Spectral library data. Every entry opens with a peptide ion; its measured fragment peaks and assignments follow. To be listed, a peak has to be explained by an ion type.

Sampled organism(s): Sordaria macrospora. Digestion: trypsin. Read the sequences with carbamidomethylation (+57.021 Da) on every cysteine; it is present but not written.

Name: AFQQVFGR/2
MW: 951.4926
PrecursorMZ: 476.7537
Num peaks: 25
72.081 83 V immonium
84.045 130 Q-NH3 immonium
101.071 458 Q immonium
112.087 11 R-NH3 immonium
120.081 931 F immonium
158.093 31 y(1)-NH3
175.119 107 y(1)
191.118 999 a(2)
215.114 47 y(2)-NH3
219.112 269 b(2)
228.133 12 int QV
232.140 282 y(2)
257.124 103 int QQ
276.134 119 int FQ
347.170 78 b(3)
356.193 15 int QQV
359.191 15 y(6)-NH3 2+
362.182 91 y(3)-NH3
379.208 559 y(3)
404.191 20 int FQQ
432.723 17 y(7)-NH3 2+
589.309 149 y(5)-NH3
606.335 694 y(5)
717.365 300 y(6)-NH3
734.393 615 y(6)
Probability: 99%

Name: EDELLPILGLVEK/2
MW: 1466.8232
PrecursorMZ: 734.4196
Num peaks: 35
102.055 41 a(1)
129.103 27 y(1)-H2O
130.086 11 y(1)-NH3
147.113 15 y(1)
183.149 50 int LP-CO
199.179 18 int LL-CO
211.144 21 int LP
215.140 14 int EL-CO
227.066 77 b(2)-H2O
227.174 17 int LL
243.134 120 int EL
245.076 114 b(2)
258.145 13 y(2)-H2O
276.155 20 y(2)
284.196 21 int ILG
324.226 29 int LLP
340.148 17 int DEL-H2O
356.108 164 b(3)-H2O
356.219 15 int ELL
358.161 87 int DEL
374.119 231 b(3)
375.224 19 y(3)
381.251 54 int PILG
459.206 26 a(4)
469.193 120 b(4)-H2O
487.201 102 b(4)
494.334 105 int PILGL
545.328 84 y(5)
593.401 84 int PILGLV
600.282 26 b(5)
658.408 69 y(6)
771.482 19 y(7)
868.548 999 y(8)
981.628 186 y(9)
1094.707 31 y(10)
Probability: 99%

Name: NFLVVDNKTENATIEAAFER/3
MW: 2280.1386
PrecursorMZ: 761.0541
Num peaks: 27
175.119 168 y(1)
185.165 34 int LV-CO
213.159 70 int LV
226.118 43 y(3) 2+
234.124 880 a(2)
243.143 31 int NK
245.094 18 b(2)-NH3
261.160 43 int FL
262.119 492 b(2)
277.117 22 int FE
304.161 40 y(2)
347.207 66 a(3)
357.192 71 b(3)-H2O
358.175 122 b(3)-NH3
375.202 999 b(3)
451.229 109 y(3)
457.240 30 b(4)-NH3
474.271 156 b(4)
522.266 169 y(4)
593.305 379 y(5)
722.347 780 y(6)
835.429 440 y(7)
936.478 574 y(8)
945.461 31 y(17)-NH3 2+
1007.521 169 y(9)
1121.559 228 y(10)
1351.646 634 y(12)
Probability: 99%

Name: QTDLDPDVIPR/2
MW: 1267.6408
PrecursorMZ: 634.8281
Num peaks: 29
88.040 12 D immonium
101.071 38 a(1)
175.119 31 y(1)
201.124 26 int DL-CO
212.103 51 b(2)-H2O
213.087 48 b(2)-NH3
229.117 27 int DL
255.145 42 y(2)-NH3
272.171 134 y(2)
312.155 31 int PDV
327.129 83 b(3)-H2O
328.112 39 b(3)-NH3
344.145 31 int DLD
348.705 73 y(6) 2+
385.255 70 y(3)
425.240 16 int PDVI
440.211 40 b(4)-H2O
441.198 38 b(4)-NH3
484.324 236 y(4)
555.240 180 b(5)-H2O
556.227 35 b(5)-NH3
599.348 48 y(5)
625.822 147 prec-H2O 2+
696.403 999 y(6)
767.322 15 b(7)-H2O
811.430 168 y(7)
924.507 62 y(8)
1039.535 125 y(9)
1140.585 25 y(10)
Probability: 99%